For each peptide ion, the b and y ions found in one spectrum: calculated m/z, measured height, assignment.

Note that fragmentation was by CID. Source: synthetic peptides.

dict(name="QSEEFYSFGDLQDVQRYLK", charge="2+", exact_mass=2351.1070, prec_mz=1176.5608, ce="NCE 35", peakList=[(423.260, 4.0, "y3"), (579.361, 11.0, "y4"), (581.833, 3.0, "y9^2+"), (621.251, 1.0, "b5"), (707.420, 13.0, "y5"), (741.391, 4.0, "y12^2+"), (784.315, 2.0, "b6"), (784.907, 13.0, "y13^2+"), (806.488, 84.0, "y6"), (866.439, 16.0, "y14^2+"), (871.347, 2.0, "b7"), (921.515, 24.0, "y7"), (939.973, 28.0, "y15^2+"), (965.434, 2.0, "b16^2+"), (1004.494, 36.0, "y16^2+"), (1018.415, 2.0, "b8"), (1049.574, 14.0, "y8"), (1069.016, 17.0, "y17^2+"), (1075.437, 6.0, "b9"), (1103.508, 72.0, "b18^2+"), (1112.531, 10.0, "y18^2+"), (1162.658, 100.0, "y9"), (1190.464, 4.0, "b10"), (1277.685, 11.0, "y10"), (1303.548, 2.0, "b11"), (1334.706, 37.0, "y11"), (1431.606, 2.0, "b12"), (1481.775, 23.0, "y12"), (1546.633, 7.0, "b13"), (1568.807, 37.0, "y13"), (1731.870, 13.0, "y14"), (1878.938, 6.0, "y15"), (1929.861, 2.0, "b16")])

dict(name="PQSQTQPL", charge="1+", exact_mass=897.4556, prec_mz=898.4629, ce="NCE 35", peakList=[(313.151, 3.0, "b3"), (441.209, 19.0, "b4"), (458.261, 1.0, "y4"), (542.257, 7.0, "b5"), (670.315, 100.0, "b6"), (673.352, 4.0, "y6"), (767.368, 4.0, "b7")])

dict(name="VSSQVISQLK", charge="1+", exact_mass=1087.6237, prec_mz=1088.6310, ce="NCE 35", peakList=[(388.255, 9.0, "y3"), (402.198, 20.0, "b4"), (475.287, 100.0, "y4"), (501.267, 25.0, "b5"), (588.372, 80.0, "y5"), (614.351, 44.0, "b6"), (687.440, 41.0, "y6"), (701.383, 10.0, "b7"), (815.499, 10.0, "y7"), (829.441, 53.0, "b8"), (902.531, 40.0, "y8"), (942.525, 62.0, "b9"), (989.563, 9.0, "y9")])

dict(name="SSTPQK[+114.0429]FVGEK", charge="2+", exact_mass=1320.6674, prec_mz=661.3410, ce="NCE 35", peakList=[(333.177, 7.0, "y3"), (432.245, 3.0, "y4"), (495.256, 1.0, "b8^2+"), (523.767, 100.0, "b9^2+"), (574.309, 43.0, "y9^2+"), (579.314, 12.0, "y5"), (617.825, 1.0, "y10^2+"), (743.368, 2.0, "b6"), (821.452, 5.0, "y6"), (890.437, 1.0, "b7"), (949.510, 2.0, "y7"), (989.505, 5.0, "b8"), (1046.526, 15.0, "b9"), (1147.611, 1.0, "y9"), (1175.569, 2.0, "b10")])

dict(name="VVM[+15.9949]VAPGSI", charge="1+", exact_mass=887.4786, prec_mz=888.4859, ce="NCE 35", peakList=[(346.180, 8.0, "b3"), (373.208, 15.0, "y4"), (444.245, 9.0, "y5"), (445.248, 11.0, "b4"), (516.285, 100.0, "b5"), (543.314, 2.0, "y6"), (613.338, 3.0, "b6"), (670.359, 6.0, "b7"), (690.349, 4.0, "y7"), (757.391, 51.0, "b8"), (789.417, 2.0, "y8")])

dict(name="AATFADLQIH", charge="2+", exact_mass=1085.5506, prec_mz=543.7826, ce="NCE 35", peakList=[(156.077, 2.0, "y1"), (244.129, 10.0, "b3"), (269.161, 7.0, "y2"), (391.198, 7.0, "b4"), (397.219, 22.0, "y3"), (422.222, 4.0, "y7^2+"), (462.235, 16.0, "b5"), (472.745, 100.0, "y8^2+"), (508.264, 5.0, "y9^2+"), (510.303, 15.0, "y4"), (577.262, 7.0, "b6"), (625.330, 50.0, "y5"), (690.346, 17.0, "b7"), (696.367, 67.0, "y6"), (818.404, 8.0, "b8"), (843.436, 35.0, "y7"), (931.488, 9.0, "b9"), (944.484, 12.0, "y8")])

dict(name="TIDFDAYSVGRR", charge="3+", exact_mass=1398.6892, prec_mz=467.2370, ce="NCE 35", peakList=[(215.139, 12.0, "b2"), (330.166, 2.0, "b3"), (404.725, 2.0, "y7^2+"), (535.773, 7.0, "y9^2+"), (593.286, 100.0, "y10^2+"), (649.828, 3.0, "y11^2+")])